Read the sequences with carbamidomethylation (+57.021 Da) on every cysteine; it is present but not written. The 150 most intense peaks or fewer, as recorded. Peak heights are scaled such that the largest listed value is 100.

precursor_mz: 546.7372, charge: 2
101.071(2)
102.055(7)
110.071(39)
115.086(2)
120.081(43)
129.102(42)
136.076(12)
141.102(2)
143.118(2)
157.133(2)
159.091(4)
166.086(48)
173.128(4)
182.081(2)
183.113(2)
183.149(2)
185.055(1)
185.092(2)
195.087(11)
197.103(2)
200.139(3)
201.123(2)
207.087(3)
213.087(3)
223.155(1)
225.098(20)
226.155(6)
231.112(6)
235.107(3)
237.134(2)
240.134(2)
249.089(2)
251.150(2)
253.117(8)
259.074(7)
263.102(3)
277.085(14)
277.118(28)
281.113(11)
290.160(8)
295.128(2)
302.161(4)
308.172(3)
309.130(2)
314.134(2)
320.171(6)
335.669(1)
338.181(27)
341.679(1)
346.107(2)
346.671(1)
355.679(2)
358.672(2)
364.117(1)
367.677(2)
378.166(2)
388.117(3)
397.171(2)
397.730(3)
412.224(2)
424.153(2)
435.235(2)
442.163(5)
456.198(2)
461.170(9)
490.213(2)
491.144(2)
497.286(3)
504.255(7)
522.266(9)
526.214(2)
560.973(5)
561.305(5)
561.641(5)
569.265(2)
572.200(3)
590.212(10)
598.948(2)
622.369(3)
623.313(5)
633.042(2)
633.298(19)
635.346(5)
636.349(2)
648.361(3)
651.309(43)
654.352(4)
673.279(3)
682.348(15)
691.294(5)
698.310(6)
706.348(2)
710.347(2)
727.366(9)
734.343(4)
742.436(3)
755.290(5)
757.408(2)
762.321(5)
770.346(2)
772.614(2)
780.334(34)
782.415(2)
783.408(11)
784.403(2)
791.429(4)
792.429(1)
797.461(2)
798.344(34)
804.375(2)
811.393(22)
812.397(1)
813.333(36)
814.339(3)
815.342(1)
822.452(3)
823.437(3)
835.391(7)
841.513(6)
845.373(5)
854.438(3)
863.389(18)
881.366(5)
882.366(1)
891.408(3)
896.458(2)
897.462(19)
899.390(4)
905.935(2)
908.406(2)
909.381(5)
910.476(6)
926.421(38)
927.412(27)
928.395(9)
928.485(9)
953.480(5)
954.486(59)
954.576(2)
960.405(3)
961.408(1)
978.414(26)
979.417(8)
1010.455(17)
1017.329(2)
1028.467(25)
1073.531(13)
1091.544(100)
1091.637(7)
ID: HSIPSEM(ox)EF
Confidence: high, 99%
Mods: oxidation on M7
Formula: C47H69N11O17S
Mass error: +0.4 ppm
Explained intensity: 36%
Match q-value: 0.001
Protein match: DNA-directed RNA polymerase II subunit RPB7 (POLR2G, P62487)
Position in protein: 111-119
Order not fixed by the main ion series: H1-S2
Peak identities:
166.086 → y1
295.128 → y2
442.163 → y3
755.290 → y6
225.098 → b2
338.181 → b3
435.235 → b4
522.266 → b5
651.309 → b6
798.344 → b7
277.118 → y2-18
378.166 → y3-64
424.153 → y3-18
691.294 → y6-64
804.375 → y7-64
891.408 → y8-64
207.087 → b2-18
320.171 → b3-18
504.255 → b5-18
633.298 → b6-18
734.343 → b7-64
780.334 → b7-18
863.389 → b8-64
909.381 → b8-18
197.103 → a2
623.313 → a6
770.346 → a7
314.134 → PSE internal
346.107 → SEM(ox)-18 internal
364.117 → SEM(ox) internal
461.170 → PSEM(ox) internal
590.212 → PSEM(ox)E internal
102.055 → imm(E)
110.071 → imm(H)
120.081 → imm(F)
Likely co-fragmented peptide: HGNFPRLSY (2+, m/z 545.78): y1 182.081, b2 195.087, b3 309.130, b4 456.198, y5 635.346, y6 782.415, y7 896.458, y8 953.480

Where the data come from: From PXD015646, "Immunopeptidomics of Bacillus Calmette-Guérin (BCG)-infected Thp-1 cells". The sample: organism: Homo sapiens infected with Mycobacterium bovis BCG; strain: THP-1; material: macrophage-like cells (PMA-differentiated); treatment: infection with BCG-GFP; extract: HLA class I-bound peptides (W6/32 immunoprecipitation); fraction: pooled even HPLC fractions. A protease was not used on the sample before the peptides were measured. Instrument used: Orbitrap Fusion Lumos.